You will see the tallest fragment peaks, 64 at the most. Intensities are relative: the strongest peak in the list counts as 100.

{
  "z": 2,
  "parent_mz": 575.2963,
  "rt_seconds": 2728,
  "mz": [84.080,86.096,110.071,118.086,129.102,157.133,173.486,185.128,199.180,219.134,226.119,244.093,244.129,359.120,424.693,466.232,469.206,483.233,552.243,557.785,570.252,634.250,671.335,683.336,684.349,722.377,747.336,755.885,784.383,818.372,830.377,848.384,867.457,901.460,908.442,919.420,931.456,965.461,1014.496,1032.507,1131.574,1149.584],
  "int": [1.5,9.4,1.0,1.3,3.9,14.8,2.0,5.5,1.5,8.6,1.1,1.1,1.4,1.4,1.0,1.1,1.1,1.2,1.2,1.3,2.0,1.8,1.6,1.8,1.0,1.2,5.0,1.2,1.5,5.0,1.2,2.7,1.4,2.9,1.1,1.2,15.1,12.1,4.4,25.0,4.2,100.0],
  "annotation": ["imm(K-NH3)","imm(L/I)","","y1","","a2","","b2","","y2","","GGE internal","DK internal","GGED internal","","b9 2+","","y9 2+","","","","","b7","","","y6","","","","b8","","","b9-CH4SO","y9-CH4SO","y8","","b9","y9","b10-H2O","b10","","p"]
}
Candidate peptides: {"ALGGEDKM[+15.9949]ITV": "99%"}
PTMs: oxidation on M8
Molecular formula: C48H84N12O18S
Intensity explained: 85%
Backbone bonds with an ion: 7 of 10
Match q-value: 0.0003
Species: Homo sapiens
Neutral mass: 1148.578 Da
Order taken from the database: A1-L2, G4-E5, D6-K7

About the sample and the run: In terms of species, the sample is from Homo sapiens. Experimental condition: run type: fraction series; strain: SK-N-MC expressing HLA-A*02:01; material: cells; health: Ewing sarcoma; treatment: untreated; extract: HLA class I peptides (bb7.2 immunoprecipitation); fraction: 10. Sample preparation did not include digestion with a protease. For these measurements the instrument was Orbitrap Fusion.